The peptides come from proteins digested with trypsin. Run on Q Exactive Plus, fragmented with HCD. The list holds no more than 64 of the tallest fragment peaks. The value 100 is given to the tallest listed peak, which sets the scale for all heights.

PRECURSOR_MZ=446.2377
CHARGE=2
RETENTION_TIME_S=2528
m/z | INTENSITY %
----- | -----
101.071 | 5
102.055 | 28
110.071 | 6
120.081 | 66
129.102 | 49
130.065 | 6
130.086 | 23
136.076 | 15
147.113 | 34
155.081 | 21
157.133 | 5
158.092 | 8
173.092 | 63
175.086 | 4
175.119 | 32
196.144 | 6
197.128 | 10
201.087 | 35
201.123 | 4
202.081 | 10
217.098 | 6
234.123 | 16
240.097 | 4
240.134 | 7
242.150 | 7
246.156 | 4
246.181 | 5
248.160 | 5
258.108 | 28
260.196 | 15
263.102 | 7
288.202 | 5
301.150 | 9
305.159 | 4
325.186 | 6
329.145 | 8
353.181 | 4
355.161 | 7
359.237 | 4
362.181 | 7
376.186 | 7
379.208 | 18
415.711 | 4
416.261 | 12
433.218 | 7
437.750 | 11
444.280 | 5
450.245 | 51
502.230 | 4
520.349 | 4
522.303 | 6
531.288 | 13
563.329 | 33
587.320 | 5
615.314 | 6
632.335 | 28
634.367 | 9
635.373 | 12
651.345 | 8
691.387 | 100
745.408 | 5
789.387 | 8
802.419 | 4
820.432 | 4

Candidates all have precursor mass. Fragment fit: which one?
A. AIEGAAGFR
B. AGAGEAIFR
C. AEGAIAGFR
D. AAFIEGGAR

C fits best. b and y ions with a match: 4 for A, 2 for B, 10 for C and 3 for D.

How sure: confident, 99%
Assigned peaks: 175.12 y1; 379.21 y3; 450.25 y4; 563.33 y5; 634.37 y6; 691.39 y7; 820.43 y8; 201.09 b2; 258.11 b3; 329.15 b4; 158.09 y1-NH3; 305.16 y2-NH3; 362.18 y3-NH3; 433.22 y4-NH3; 802.42 y8-H2O; 240.10 b3-H2O; 173.09 a2; 301.15 a4; 242.15 int. GAI; 102.06 immonium E; 120.08 immonium F